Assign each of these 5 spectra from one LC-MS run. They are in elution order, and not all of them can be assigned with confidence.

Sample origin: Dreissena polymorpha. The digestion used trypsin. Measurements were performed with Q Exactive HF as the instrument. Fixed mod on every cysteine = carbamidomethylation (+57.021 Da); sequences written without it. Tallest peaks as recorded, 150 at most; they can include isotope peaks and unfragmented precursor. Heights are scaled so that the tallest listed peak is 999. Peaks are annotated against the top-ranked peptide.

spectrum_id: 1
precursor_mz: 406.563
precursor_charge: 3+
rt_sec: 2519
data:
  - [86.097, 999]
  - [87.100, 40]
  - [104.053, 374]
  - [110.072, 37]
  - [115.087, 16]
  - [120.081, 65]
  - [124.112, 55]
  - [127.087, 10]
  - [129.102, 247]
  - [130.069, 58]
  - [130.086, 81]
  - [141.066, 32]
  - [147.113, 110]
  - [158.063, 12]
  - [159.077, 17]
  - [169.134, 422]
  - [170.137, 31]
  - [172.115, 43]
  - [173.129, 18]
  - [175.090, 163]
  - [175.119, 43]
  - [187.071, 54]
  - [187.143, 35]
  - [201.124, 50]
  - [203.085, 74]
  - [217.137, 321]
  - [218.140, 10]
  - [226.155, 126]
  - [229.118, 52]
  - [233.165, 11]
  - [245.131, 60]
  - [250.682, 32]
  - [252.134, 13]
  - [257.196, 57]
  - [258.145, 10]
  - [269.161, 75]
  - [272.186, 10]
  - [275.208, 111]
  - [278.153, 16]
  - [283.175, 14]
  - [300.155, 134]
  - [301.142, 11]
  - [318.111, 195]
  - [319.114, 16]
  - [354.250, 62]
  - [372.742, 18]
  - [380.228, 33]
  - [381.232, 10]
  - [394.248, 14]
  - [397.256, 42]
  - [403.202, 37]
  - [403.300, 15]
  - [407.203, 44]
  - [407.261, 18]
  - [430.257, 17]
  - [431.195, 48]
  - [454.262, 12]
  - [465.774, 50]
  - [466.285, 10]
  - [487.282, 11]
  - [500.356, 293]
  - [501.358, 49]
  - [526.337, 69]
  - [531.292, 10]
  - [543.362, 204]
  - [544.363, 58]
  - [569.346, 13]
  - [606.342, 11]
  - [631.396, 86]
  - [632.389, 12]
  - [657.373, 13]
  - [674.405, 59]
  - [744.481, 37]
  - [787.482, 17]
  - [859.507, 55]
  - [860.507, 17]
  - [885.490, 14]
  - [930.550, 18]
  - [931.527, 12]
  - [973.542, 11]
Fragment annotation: no ion series assigned
Candidates, best first: no confident match

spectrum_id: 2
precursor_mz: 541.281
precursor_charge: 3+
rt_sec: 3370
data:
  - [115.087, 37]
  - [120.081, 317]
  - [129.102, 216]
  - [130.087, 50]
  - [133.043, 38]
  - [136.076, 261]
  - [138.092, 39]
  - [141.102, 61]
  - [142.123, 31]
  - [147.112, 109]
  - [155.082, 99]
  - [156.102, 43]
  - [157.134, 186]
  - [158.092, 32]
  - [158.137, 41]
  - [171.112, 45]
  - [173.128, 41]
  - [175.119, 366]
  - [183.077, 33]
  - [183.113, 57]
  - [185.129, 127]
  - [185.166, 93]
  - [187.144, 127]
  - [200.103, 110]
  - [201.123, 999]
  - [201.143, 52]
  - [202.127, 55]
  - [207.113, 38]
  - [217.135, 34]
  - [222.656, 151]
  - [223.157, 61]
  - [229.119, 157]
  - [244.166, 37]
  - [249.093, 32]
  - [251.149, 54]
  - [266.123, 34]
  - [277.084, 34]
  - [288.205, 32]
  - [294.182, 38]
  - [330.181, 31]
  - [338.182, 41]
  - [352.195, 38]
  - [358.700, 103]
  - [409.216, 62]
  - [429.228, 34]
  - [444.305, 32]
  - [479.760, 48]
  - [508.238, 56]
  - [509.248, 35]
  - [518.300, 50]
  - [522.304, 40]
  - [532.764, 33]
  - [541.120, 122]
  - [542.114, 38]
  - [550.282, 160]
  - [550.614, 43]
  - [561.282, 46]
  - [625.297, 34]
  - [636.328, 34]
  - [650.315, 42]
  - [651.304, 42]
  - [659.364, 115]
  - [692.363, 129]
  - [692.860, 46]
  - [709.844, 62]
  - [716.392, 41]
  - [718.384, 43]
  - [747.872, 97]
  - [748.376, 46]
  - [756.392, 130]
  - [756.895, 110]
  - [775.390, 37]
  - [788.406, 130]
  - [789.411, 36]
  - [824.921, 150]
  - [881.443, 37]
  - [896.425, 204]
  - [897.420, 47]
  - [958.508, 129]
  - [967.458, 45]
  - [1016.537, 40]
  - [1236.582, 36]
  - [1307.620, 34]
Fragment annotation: 175.119 -> y1 | 338.182 -> y2 | 409.216 -> y3 | 522.304 -> y4 | 659.364 -> y5 | 330.181 -> y5^2 | 788.406 -> y6 | 958.508 -> y8 | 479.760 -> y8^2 | 561.282 -> y9^2 | 1236.582 -> y10 | 1307.620 -> y11 | 185.129 -> b2 | 158.092 -> y1-NH3 | 709.844 -> y12-NH3^2 | 157.134 -> a2 | 136.076 -> imm Y | 158.137 -> a2 iso1 | 789.411 -> y6 iso1
Candidates, best first:
- IAQADYGLEHLAYR picked at isotope +2, secure
Mods: none; Elemental formula: C73H110N20O22; Protein match: methionine synthase (DPMN_096571, A0A9D4L8L3); Protein positions: 98-111

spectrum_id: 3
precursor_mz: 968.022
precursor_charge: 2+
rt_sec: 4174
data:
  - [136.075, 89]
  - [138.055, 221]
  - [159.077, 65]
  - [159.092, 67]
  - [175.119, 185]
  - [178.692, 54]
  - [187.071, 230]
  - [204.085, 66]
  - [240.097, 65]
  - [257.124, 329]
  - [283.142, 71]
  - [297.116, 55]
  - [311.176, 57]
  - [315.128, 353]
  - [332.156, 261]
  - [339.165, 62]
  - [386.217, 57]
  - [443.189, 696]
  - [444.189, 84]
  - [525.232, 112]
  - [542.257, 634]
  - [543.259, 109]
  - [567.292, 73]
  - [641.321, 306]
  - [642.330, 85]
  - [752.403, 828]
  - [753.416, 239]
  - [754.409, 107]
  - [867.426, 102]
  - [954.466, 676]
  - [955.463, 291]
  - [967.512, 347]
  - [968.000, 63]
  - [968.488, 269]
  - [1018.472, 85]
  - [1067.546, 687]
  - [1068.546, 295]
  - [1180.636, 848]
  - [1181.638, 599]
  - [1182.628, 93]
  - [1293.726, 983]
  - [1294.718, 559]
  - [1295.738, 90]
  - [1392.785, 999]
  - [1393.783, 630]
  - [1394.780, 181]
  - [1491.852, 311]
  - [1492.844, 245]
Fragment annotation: 175.119 -> y1 | 567.292 -> y4 | 752.403 -> y6 | 867.426 -> y7 | 954.466 -> y8 | 1067.546 -> y9 | 1180.636 -> y10 | 1293.726 -> y11 | 1392.785 -> y12 | 1491.852 -> y13 | 187.071 -> b2 | 315.128 -> b3 | 443.189 -> b4 | 542.257 -> b5 | 641.321 -> b6 | 754.409 -> b7 | 386.217 -> y3-H2O | 297.116 -> b3-H2O | 525.232 -> b5-NH3 | 159.077 -> a2 | 257.124 -> int(QQ) | 136.075 -> imm Y | 444.189 -> b4 iso1 | 543.259 -> b5 iso1 | 642.330 -> b6 iso1 | 955.463 -> y8 iso1 | 1068.546 -> y9 iso1 | 1181.638 -> y10 iso1 | 1294.718 -> y11 iso1 | 1393.783 -> y12 iso1 | 1394.780 -> y12 iso2 | 1492.844 -> y13 iso1
Candidates, best first:
- DAQQVVILISDGKYTQR picked at isotope +1, secure
Mods: none; Elemental formula: C84H140N24O28; Protein match: C3/C5 convertase (DPMN_149288, A0A9D4FB33); Protein positions: 368-384

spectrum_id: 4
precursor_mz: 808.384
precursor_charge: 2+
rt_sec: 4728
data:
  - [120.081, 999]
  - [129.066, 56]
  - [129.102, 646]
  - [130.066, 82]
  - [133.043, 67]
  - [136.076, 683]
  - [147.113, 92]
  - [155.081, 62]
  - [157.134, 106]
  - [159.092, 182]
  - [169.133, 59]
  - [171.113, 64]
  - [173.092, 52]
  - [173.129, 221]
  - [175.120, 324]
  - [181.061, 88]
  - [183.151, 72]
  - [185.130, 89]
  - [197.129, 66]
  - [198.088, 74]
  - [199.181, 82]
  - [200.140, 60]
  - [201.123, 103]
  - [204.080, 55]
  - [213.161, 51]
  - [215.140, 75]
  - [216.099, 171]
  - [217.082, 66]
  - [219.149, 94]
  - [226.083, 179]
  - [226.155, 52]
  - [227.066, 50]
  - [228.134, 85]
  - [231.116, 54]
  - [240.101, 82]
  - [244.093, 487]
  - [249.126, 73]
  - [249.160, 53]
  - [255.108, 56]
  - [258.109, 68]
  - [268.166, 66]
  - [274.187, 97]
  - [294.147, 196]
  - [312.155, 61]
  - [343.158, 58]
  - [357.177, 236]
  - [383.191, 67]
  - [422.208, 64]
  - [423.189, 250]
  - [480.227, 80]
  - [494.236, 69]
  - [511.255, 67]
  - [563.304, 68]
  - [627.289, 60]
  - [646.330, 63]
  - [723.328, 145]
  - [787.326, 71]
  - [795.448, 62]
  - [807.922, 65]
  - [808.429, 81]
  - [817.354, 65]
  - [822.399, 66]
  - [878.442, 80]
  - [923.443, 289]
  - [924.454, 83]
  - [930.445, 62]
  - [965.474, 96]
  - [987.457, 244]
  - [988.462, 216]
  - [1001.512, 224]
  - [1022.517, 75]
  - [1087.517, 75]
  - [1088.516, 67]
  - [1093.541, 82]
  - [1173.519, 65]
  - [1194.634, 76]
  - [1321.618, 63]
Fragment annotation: 147.113 -> y1 | 294.147 -> y2 | 480.227 -> y3 | 627.289 -> y4 | 787.326 -> y5 | 244.093 -> b2 | 357.177 -> b3 | 1321.618 -> b11 | 129.102 -> y1-H2O | 723.328 -> y5-CH4SO | 822.399 -> y6-CH4SO | 923.443 -> y7-CH4SO | 1022.517 -> y8-CH4SO | 226.083 -> b2-H2O | 227.066 -> b2-NH3 | 511.255 -> b5-H2O | 216.099 -> a2 | 120.081 -> imm F | 133.043 -> imm C(cam) | 159.092 -> imm W | 924.454 -> y7-CH4SO iso1
Candidates, best first:
- QDLTAVTVCFWM(ox)K picked at isotope +1, secure
Mods: oxidation on M12; Elemental formula: C72H111N17O21S2

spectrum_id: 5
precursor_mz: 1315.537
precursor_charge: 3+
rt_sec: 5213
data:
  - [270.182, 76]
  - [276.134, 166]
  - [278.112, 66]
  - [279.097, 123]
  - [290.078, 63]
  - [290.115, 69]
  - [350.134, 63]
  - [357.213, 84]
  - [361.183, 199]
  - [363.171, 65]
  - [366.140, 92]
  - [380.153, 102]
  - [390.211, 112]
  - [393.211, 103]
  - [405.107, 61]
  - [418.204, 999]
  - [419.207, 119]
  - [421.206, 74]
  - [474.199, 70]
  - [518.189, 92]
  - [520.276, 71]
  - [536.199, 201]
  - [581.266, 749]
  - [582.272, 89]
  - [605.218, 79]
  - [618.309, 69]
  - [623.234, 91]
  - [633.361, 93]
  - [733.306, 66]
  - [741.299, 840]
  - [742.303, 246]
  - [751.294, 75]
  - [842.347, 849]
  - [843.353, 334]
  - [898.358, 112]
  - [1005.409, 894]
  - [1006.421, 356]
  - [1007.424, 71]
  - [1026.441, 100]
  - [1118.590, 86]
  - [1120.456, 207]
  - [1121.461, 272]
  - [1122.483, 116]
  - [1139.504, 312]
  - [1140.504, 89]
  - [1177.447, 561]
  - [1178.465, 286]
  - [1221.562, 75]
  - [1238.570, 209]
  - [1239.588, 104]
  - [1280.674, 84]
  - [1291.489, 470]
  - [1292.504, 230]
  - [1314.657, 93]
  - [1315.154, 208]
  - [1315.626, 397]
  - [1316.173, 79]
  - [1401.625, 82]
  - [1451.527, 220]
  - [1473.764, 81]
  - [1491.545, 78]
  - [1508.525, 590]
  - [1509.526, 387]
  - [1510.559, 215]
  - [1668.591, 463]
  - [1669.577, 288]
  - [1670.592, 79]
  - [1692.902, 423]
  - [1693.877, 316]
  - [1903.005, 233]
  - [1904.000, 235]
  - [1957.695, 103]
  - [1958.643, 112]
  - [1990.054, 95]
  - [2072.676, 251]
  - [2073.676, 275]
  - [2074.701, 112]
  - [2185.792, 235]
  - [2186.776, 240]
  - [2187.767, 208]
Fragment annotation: 361.183 -> y3 | 418.204 -> y4 | 581.266 -> y5 | 741.299 -> y6 | 842.347 -> y7 | 1005.409 -> y8 | 1120.456 -> y9 | 1177.447 -> y10 | 1291.489 -> y11 | 1451.527 -> y12 | 1508.525 -> y13 | 1668.591 -> y14 | 2072.676 -> y17 | 2185.792 -> y18 | 279.097 -> b2 | 536.199 -> b5 | 623.234 -> b6 | 751.294 -> b7 | 898.358 -> b8 | 1139.504 -> b10 | 1238.570 -> b11 | 1401.625 -> b12 | 1491.545 -> y13-NH3 | 518.189 -> b5-H2O | 605.218 -> b6-H2O | 1122.483 -> b10-NH3 | 1221.562 -> b11-NH3 | 270.182 -> int(GLV) | 276.134 -> int(QF) | 290.078 -> int(CE) | 350.134 -> int(YEG) | 357.213 -> int(SGLV) | 405.107 -> int(DCE) | 421.206 -> int(YSGL) | 419.207 -> y4 iso1 | 582.272 -> y5 iso1 | 742.303 -> y6 iso1 | 843.353 -> y7 iso1 | 1006.421 -> y8 iso1 | 1007.424 -> y8 iso2 | 1121.461 -> y9 iso1 | 1140.504 -> b10 iso1 | 1509.526 -> y13 iso1 | 2073.676 -> y17 iso1
Candidates, best first:
- DYEGASQFQLVYSGLVLDCECGCNGDYTCYGEGR picked at isotope +2, secure
Mods: only the fixed ones; Elemental formula: C165H240N44O61S4; Protein match: Uncharacterized protein (DPMN_031324, A0A9D4RH80); Protein positions: 573-606